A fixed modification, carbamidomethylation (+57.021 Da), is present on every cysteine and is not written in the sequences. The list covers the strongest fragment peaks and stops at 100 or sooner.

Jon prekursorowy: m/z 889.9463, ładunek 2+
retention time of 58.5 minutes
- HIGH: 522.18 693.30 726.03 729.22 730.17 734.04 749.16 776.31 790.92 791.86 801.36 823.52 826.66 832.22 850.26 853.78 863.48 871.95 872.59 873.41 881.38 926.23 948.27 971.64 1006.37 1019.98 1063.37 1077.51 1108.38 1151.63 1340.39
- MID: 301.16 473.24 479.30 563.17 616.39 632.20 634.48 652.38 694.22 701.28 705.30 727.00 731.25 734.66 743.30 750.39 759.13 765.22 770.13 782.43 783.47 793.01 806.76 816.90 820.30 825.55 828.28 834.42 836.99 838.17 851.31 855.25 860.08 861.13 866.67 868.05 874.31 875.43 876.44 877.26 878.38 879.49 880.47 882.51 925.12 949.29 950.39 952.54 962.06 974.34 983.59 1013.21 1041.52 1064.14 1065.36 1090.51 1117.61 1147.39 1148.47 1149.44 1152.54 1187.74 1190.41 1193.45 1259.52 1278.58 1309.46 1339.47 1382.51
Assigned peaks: y4 (479.30); y6 +NH (730.17); y7 +A (801.36); y8 +F (948.27); y9 +D (1063.37); y11 +FE (1339.47); y13^2 +IQ (790.92); y6 M+1 (731.25); y8 M+1 (949.29)
Candidates, best first:
- VVIQFEDFANHNAFK | 90%
PTMs: none; Chemical formula: C83H119N21O23; Calculated monoisotopic mass: 1777.8788 Da; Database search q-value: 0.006

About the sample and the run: Digested with trypsin. Dissociation method: CID. Expect fragment mass errors of up to 0.5 m/z.